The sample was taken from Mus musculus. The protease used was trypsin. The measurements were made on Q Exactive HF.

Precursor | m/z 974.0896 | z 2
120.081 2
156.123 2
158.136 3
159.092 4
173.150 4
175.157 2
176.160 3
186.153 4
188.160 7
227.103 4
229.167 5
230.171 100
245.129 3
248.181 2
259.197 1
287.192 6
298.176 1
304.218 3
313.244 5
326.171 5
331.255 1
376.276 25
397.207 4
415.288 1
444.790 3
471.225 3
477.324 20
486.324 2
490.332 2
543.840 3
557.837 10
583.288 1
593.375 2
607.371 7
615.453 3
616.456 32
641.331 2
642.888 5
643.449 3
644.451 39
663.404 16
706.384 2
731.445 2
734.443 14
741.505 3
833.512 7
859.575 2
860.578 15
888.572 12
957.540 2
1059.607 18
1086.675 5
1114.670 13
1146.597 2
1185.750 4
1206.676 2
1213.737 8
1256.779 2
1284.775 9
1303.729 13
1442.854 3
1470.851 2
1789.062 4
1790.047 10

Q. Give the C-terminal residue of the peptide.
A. K = lysine.

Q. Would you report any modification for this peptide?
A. Yes - a TMT 6/10/11-plex tag on the N-terminus, a TMT 6/10/11-plex tag on K2 and a TMT 6/10/11-plex tag on K11.

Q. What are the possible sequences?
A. (tmt)-GK(tmt)PFPEVAWTK(tmt) [very strong, 99%]

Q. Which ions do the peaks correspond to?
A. imm F 120.081; imm W 159.092; PE internal 227.103; whole tag 230.171; PF internal 245.129; a1 259.197; b1 287.192; PEV internal 326.171; y1 376.276; PEVA internal 397.207; PFPE internal 471.225; y2 477.324; b6^2 557.837; PEVAW internal 583.288; b7^2 607.371; a2 616.456; PFPEVA internal 641.331; b8^2 642.888; b2 644.451; y3 663.404; y4 734.443; b3 741.505; y5 833.512; a4 860.578; b4 888.572; y7 1059.607; a6 1086.675; b6 1114.670; y8 1206.676; b7 1213.737; a8 1256.779; b8 1284.775; y9 1303.729; a9 1442.854; b9 1470.851

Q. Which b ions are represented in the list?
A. b1, b2, b3, b4, b6, b7, b8 and b9.

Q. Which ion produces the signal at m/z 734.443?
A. The peak at m/z 734.443 is y4: the last 4 residues (AWTK), charge 1+.